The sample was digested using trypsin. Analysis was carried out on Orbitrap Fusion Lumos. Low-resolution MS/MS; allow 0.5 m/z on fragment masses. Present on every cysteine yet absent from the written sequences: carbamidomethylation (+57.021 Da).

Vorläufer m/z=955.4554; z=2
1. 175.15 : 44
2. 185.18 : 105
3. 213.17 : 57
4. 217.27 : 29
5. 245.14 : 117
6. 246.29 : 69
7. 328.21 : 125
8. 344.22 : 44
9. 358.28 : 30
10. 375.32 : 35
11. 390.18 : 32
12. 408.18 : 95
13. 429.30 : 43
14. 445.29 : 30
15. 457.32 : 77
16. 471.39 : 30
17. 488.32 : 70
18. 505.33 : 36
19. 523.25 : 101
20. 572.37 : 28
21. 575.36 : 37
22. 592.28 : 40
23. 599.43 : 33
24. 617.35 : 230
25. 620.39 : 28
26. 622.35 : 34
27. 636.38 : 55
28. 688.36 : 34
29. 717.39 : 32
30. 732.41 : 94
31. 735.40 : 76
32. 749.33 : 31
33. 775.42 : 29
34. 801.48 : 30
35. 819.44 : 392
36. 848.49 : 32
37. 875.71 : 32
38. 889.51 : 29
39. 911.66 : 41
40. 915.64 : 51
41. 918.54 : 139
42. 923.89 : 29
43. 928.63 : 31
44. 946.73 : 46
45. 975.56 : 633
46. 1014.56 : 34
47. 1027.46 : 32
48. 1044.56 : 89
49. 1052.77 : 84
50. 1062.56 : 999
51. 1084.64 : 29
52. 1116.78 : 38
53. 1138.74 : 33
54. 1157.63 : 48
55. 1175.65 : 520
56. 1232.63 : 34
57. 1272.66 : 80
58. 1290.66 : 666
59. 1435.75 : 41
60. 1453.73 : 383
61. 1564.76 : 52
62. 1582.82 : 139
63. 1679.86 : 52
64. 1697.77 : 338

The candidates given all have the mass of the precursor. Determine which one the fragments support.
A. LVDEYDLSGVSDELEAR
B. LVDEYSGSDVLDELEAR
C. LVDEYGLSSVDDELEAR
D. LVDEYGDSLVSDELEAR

LVDEYDLSGVSDELEAR, choice A. Matched b and y ions per candidate: 21 for A, 14 for B, 15 for C and 16 for D.

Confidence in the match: secure, 99%
Identified fragments: 175.15 -> y1; 375.32 -> y3; 488.32 -> y4; 617.35 -> y5; 732.41 -> y6; 819.44 -> y7; 918.54 -> y8; 975.56 -> y9; 1062.56 -> y10; 1175.65 -> y11; 1290.66 -> y12; 1453.73 -> y13; 1582.82 -> y14; 1697.77 -> y15; 213.17 -> b2; 328.21 -> b3; 457.32 -> b4; 620.39 -> b5; 735.40 -> b6; 848.49 -> b7; 358.28 -> y3-NH3; 471.39 -> y4-NH3; 599.43 -> y5-H2O; 801.48 -> y7-H2O; 1044.56 -> y10-H2O; 1157.63 -> y11-H2O; 1272.66 -> y12-H2O; 1435.75 -> y13-H2O; 1564.76 -> y14-H2O; 1679.86 -> y15-H2O; 717.39 -> b6-H2O; 185.18 -> a2; 429.30 -> a4; 592.28 -> a5; 523.25 -> y10-H2O++ or y10-NH3++; 946.73 -> parent-H2O++